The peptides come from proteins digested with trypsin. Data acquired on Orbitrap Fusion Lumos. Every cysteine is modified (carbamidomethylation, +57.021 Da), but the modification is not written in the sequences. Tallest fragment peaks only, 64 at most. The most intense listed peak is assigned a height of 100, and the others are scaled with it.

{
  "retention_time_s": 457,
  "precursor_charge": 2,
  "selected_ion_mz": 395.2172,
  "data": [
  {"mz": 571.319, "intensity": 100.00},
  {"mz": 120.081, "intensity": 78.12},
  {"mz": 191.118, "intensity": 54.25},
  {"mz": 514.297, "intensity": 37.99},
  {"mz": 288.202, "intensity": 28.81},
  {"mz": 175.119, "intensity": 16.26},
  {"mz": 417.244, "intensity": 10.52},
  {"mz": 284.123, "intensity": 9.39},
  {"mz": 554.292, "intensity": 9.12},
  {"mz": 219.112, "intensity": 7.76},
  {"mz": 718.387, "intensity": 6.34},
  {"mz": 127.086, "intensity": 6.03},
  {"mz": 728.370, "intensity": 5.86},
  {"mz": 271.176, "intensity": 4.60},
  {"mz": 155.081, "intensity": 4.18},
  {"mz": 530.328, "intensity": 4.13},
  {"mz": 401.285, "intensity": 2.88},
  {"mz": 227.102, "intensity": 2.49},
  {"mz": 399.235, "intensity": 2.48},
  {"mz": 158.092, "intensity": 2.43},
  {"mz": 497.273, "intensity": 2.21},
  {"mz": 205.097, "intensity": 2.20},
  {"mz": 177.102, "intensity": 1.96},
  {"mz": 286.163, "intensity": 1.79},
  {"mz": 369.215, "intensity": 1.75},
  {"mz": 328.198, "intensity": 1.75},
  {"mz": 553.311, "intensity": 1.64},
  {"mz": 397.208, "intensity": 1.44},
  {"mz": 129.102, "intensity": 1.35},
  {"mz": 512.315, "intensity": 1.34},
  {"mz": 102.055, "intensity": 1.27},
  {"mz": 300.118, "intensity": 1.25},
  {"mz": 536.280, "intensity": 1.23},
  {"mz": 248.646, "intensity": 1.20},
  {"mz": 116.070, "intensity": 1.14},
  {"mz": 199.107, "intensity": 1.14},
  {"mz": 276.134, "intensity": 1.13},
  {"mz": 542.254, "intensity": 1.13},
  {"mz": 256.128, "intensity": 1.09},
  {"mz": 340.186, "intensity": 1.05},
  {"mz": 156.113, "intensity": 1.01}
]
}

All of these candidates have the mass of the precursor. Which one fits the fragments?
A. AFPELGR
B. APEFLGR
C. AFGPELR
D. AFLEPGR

Answer: C (AFGPELR). b and y ions that find a matching peak: 5 for A, 2 for B, 9 for C and 5 for D.

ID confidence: 0.99
Fragment matches:
m/z 102.055: immonium E
m/z 120.081: immonium F
m/z 127.086: internal GP-CO
m/z 155.081: internal GP
m/z 158.092: y1-NH3
m/z 175.119: y1
m/z 177.102: internal FG-CO
m/z 191.118: a2
m/z 199.107: internal PE-CO
m/z 205.097: internal FG
m/z 219.112: b2
m/z 227.102: internal PE
m/z 248.646: y4-H2O^2
m/z 271.176: y2-NH3
m/z 276.134: b3
m/z 284.123: internal GPE
m/z 286.163: y5^2
m/z 288.202: y2
m/z 340.186: internal PEL
m/z 397.208: internal GPEL
m/z 399.235: y3-H2O
m/z 417.244: y3
m/z 497.273: y4-NH3
m/z 514.297: y4
m/z 553.311: y5-H2O
m/z 554.292: y5-NH3
m/z 571.319: y5
m/z 718.387: y6